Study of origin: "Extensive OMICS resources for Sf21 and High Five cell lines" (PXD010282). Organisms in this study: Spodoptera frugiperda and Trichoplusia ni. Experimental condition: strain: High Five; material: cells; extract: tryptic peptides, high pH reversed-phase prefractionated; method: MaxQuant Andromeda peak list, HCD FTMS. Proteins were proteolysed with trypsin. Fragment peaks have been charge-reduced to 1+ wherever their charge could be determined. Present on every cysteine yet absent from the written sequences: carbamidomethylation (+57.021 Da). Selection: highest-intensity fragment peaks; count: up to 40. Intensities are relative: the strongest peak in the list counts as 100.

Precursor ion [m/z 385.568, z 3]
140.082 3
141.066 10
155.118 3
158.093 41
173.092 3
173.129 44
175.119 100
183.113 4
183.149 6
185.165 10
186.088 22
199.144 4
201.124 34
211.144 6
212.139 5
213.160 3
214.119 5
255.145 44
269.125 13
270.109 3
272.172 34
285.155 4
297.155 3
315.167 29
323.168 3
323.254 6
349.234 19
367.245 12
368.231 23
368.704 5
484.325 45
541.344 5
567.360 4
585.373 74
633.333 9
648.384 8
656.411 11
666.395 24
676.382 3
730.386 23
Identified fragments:
175.12,y1
158.09,y1-NH3
730.39,y7
185.17,a2
633.33,y6
213.16,b2
Assignment: IVVLPSADGKR (fair, 65%)
Precursor neutral mass: 1153.682 Da